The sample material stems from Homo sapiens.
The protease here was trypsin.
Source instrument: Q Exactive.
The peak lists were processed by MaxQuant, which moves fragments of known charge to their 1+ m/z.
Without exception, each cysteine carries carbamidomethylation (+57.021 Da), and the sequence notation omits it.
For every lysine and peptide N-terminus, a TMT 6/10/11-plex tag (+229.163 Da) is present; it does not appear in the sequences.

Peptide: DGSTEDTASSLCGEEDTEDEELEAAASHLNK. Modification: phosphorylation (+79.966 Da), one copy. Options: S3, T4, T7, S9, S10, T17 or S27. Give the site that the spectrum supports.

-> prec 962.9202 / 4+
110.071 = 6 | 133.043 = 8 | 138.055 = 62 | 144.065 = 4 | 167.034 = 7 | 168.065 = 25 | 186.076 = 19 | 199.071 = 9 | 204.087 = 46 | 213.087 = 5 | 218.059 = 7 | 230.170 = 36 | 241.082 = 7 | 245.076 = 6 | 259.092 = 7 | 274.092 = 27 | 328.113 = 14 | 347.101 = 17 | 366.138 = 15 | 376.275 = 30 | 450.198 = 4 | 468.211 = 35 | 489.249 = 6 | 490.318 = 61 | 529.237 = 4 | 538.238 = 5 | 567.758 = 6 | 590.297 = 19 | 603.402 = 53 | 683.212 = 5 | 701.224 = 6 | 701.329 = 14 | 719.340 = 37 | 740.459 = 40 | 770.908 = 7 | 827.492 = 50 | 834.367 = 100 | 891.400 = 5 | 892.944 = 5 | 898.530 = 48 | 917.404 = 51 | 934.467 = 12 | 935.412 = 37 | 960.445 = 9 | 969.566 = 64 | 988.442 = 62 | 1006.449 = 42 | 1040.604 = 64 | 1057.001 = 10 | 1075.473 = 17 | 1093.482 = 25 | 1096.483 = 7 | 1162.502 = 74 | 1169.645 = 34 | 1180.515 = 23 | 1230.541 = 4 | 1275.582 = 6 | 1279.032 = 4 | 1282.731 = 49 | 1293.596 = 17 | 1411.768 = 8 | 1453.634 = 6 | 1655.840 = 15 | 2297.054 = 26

It is on T17, making the peptide DGSTEDTASSLCGEEDT(ph)EDEELEAAASHLNK. T17 accounts for b10 at 1180.515, b11 at 1293.596 and b12 at 1453.634, which S10 cannot do. With the modification on T17 there is a fit to b9 at 1093.482, b10 at 1180.515 and b11 at 1293.596; with it on S9 there is not. A modification at T17 accounts for b7 at 935.412, b8 at 1006.449 and b9 at 1093.482, whereas one at T7 does not.

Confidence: very strong, 99%
Peak assignments: 834.367 -> b6, 1162.502 -> b10-H2O, 969.566 -> y7, 1040.604 -> y8, 988.442 -> b8-H2O, 490.318 -> y2, 603.402 -> y3, 917.404 -> b7-H2O, 827.492 -> y5, 1282.731 -> y10, 898.530 -> y6, 1006.449 -> b8, 740.459 -> y4, 719.340 -> b5, 935.412 -> b7, 230.170 -> whole tag, 1169.645 -> y9, 376.275 -> y1, 1093.482 -> b9, 1180.515 -> b10, 590.297 -> b4, 1293.596 -> b11, 347.101 -> int(CGE), 1075.473 -> b9-H2O, 1655.840 -> y13, 701.329 -> b5-H2O, 934.467 -> y15-H3PO4++, 1411.768 -> y11, 133.043 -> Imm-C(cam), 770.908 -> y12++, 218.059 -> int(CG), 241.082 -> int(EE-H2O), 259.092 -> int(EE), 1096.483 -> y17-H2O++, 110.071 -> Imm-H, 1275.582 -> b11-H2O, 245.076 -> int(ED), 1453.634 -> b12, 489.249 -> b3, 892.944 -> y14++